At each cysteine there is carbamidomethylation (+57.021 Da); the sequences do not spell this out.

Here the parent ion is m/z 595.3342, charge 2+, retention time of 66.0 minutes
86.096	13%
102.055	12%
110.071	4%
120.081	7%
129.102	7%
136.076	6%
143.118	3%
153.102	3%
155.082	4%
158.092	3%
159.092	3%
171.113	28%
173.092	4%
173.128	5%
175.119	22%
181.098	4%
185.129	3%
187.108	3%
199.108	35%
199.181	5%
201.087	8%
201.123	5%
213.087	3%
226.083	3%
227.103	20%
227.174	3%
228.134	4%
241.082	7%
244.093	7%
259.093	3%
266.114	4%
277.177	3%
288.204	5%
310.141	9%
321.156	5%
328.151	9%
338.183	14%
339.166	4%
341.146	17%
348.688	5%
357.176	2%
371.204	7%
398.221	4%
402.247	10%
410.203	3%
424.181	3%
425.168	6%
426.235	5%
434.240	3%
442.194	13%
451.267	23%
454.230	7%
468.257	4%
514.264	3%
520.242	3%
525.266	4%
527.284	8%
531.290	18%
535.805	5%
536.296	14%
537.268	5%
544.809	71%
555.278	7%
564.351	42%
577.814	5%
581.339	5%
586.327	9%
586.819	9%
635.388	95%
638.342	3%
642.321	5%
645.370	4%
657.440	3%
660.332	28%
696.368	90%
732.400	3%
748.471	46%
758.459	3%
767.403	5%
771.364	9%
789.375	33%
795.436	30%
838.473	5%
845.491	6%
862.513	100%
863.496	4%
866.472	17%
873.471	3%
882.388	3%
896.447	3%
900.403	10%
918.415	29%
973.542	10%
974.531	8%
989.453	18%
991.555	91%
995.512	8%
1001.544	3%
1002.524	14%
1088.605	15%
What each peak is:
175.12  y1
338.18  y2
451.27  y3
564.35  y4
635.39  y5
748.47  y6
862.51  y7
991.56  y8
1088.61  y9
544.81  y9(2+)
199.11  b2
328.15  b3
442.19  b4
555.28  b5
158.09  y1-NH3
321.16  y2-NH3
434.24  y3-NH3
845.49  y7-NH3
973.54  y8-H2O
974.53  y8-NH3
535.81  y9-H2O(2+)
536.30  y9-NH3(2+)
181.10  b2-H2O
310.14  b3-H2O
424.18  b4-H2O
425.17  b4-NH3
537.27  b5-H2O
171.11  a2
527.28  a5
586.33  precursor-H2O(2+)
586.82  precursor-NH3(2+)
185.13  internal LA
199.18  internal LL-CO
226.08  internal EN-H2O
227.10  internal PE
227.17  internal LL
228.13  internal NL
244.09  internal EN
339.17  internal ENL-H2O
341.15  internal PEN
357.18  internal ENL
454.23  internal PENL
525.27  internal PENLA
86.10  imm(L/I)
102.06  imm(E)
136.08  imm(Y)
Call: TPENLALLYR (prob. 0.99)
Modified residues: none | Calculated monoisotopic mass: 1188.6503 Da | Share of listed intensity explained: 63% | Protein: MaoC family domain-containing protein (TGME49_229140, A0A125YVZ4) | Position in protein: 197-206 | Organism: Toxoplasma gondii | Residues whose order the peaks leave open: none
Likely co-fragmented peptide: VRDPLDVAEEEENLR (3+), giving y2 288.20, b3 371.20, y3 402.25, b4 468.26, y4 531.29, b5 581.34, y5 660.33, b6 696.37, y6 789.38, b7 795.44, b8 866.47, y7 918.42, y8 989.45, b9 995.51

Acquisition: The sample was taken from Toxoplasma gondii ME49. The sample: strain: ME49; extract: in-gel tryptic digest. The protease used was trypsin. Mass spectrometer: Orbitrap Eclipse.